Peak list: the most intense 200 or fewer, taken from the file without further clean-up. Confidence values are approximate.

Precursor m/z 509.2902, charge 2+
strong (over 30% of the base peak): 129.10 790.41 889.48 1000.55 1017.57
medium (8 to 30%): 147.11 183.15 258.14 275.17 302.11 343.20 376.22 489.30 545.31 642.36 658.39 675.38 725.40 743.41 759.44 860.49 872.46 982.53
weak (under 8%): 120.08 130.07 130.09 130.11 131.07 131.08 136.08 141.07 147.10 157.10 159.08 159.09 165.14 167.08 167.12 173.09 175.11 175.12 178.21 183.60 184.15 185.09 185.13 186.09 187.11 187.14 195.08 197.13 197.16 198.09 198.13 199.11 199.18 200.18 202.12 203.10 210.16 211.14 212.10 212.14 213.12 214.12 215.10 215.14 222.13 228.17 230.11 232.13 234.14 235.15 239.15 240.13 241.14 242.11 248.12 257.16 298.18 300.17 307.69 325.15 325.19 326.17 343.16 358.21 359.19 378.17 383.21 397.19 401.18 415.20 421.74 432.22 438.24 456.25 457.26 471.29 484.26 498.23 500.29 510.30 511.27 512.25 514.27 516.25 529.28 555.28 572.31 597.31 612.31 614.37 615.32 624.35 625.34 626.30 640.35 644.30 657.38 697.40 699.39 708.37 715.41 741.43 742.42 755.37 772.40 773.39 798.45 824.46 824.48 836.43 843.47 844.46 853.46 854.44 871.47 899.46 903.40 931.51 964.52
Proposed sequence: KVDWLTQK
Conf.: firm
Matched intensity: 70% | Backbone bonds with an ion: 7 of 7 | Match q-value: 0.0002 | Precursor neutral mass: 1016.566 Da | Order taken from the database: none
Ion assignments:
1017.57,precursor
790.41,y6
889.48,y7
129.10,y1-H2O
675.38,y5
376.22,y3
147.11,y1
258.14,y2-NH3
725.40,b6-H2O
489.30,y4
275.17,y2
302.11,internal DW
872.46,y7-NH3
343.20,b3
642.36,b5
743.41,b6
130.09,y1-NH3
415.20,internal DWL
257.16,y2-H2O
773.39,y6-NH3
871.47,b7
401.18,internal VDW
516.25,internal DWLT
230.11,internal TQ
228.17,b2
854.44,b7-NH3
614.37,a5
500.29,precursor-H2O^2+
326.17,b3-NH3
529.28,b4
772.40,y6-H2O
211.14,b2-NH3
200.18,a2
325.19,b3-H2O
514.27,internal VDWL
210.16,b2-H2O
715.41,a6
159.09,imm W
512.25,b4-NH3
471.29,y4-H2O
130.11,y1-H2O isotope
853.46,b7-H2O
359.19,y3-NH3
625.34,b5-NH3
358.21,y3-H2O
300.17,internal WL
215.14,internal LT
657.38,y5-H2O
511.27,b4-H2O
843.47,a7
215.10,internal VD
212.10,internal TQ-H2O
187.14,internal LT-CO
624.35,b5-H2O
197.13,internal LT-H2O
202.12,internal TQ-CO
187.11,internal VD-CO

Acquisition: Organisms in this study: Spodoptera frugiperda and Trichoplusia ni. Recorded for this sample: strain: High Five; material: cells; extract: tryptic peptides, high pH reversed-phase prefractionated; method: MaxQuant Andromeda peak list, HCD FTMS. Enzyme used for proteolysis: trypsin. The software merged each recognised isotope cluster into one peak at charge 1.